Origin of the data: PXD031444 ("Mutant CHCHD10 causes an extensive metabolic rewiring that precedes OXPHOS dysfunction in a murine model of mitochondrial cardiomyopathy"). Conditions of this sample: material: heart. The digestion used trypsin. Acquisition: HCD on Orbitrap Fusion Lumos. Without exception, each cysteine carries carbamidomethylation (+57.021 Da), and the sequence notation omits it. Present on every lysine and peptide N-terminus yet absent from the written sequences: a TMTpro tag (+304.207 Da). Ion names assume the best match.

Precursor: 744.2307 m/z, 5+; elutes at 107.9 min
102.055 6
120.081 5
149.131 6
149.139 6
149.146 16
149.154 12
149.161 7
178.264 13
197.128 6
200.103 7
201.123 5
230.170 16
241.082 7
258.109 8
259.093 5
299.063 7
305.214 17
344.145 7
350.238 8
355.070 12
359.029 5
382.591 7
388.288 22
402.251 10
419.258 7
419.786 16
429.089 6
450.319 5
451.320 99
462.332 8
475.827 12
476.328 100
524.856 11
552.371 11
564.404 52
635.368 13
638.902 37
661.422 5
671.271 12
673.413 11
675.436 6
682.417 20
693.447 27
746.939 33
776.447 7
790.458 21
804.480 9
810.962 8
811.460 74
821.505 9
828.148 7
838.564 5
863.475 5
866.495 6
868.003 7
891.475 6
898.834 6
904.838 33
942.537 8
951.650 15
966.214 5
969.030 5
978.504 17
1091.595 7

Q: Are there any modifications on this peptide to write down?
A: No modification to report.

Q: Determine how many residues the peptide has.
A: Number of residues: 22.

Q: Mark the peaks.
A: 102.055 -> immonium E; 200.103 -> AQ internal; 201.123 -> LS internal; 241.082 -> EE-H2O internal; 258.109 -> QE internal; 259.093 -> EE internal; 305.214 -> tag ion; 344.145 -> IDD internal; 402.251 -> y4-H2O++; 419.786 -> b2++; 451.320 -> y1; 476.328 -> b3++; 524.856 -> b4++; 564.404 -> y2; 635.368 -> SDK internal; 638.902 -> b6++; 661.422 -> DKI internal; 671.271 -> PPMSEE internal; 673.413 -> b7-H2O++; 675.436 -> y3-H2O; 682.417 -> b7++; 693.447 -> y3; 746.939 -> b8++; 776.447 -> DKID internal; 790.458 -> b13+++; 804.480 -> y4-NH3; 811.460 -> b9++; 821.505 -> y4; 828.148 -> b14+++; 838.564 -> b2; 866.495 -> b15+++; 868.003 -> b10++; 904.838 -> b16+++; 942.537 -> b17+++; 951.650 -> b3; 966.214 -> b18+++; 969.030 -> b12++

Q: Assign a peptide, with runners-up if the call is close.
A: TKLPPMSEELSDKIDDLAQEIK - firm